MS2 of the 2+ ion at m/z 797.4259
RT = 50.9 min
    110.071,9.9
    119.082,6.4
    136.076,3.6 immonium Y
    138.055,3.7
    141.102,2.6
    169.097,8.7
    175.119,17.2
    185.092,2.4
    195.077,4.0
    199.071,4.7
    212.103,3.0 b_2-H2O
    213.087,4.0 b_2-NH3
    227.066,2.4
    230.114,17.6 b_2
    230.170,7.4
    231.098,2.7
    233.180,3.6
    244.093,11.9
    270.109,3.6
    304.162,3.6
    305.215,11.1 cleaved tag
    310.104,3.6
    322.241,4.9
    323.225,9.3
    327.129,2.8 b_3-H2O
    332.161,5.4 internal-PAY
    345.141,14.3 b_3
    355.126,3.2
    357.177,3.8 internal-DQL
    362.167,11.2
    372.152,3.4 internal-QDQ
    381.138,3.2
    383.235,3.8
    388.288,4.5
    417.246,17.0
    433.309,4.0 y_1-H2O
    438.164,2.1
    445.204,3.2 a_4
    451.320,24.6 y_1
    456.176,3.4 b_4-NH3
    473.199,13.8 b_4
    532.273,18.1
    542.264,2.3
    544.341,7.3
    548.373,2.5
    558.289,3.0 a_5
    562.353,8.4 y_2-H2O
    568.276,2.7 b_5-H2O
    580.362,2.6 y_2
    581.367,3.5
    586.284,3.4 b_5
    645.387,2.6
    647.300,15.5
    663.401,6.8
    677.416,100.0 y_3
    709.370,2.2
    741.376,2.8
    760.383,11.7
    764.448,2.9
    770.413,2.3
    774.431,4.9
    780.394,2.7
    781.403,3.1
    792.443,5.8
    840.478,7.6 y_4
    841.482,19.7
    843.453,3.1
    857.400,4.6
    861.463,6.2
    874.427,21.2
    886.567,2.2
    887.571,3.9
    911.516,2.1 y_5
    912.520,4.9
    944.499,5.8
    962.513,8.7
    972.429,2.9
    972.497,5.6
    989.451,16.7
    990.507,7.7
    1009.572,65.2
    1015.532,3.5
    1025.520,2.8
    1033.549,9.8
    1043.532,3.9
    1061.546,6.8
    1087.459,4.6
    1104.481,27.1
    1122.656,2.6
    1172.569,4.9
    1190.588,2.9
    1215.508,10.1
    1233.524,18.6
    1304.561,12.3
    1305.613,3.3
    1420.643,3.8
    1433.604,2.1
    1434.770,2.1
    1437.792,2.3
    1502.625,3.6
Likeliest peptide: TQDQLPAYPEK(+304.21)
P(correct): 0.99
Mods: a TMTpro tag on K11; Chemical formula: C65[13C]7H113N15[15N]2O23; Explained intensity: 31%; Bonds covered: 9 of 10; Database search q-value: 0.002; From protein: Trafficking protein particle complex subunit 8 (Trappc8, F1M9W9); Location: 1215-1225; Protein's organism: Rattus norvegicus; Observed mass: 1592.837 Da

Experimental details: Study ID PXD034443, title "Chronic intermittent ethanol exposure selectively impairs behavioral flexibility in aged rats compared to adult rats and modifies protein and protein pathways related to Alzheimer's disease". This sample is of Rattus norvegicus origin. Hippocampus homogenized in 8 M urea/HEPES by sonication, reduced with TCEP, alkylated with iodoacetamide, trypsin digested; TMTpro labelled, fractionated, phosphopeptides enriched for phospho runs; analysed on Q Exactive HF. Sample conditions: material: hippocampus; time: young adult (8 weeks old at start); tmt mix: ethanol gavage and water gavage rats; fraction: 10. Digestion of the proteins employed trypsin. The peptides were measured on Q Exactive HF.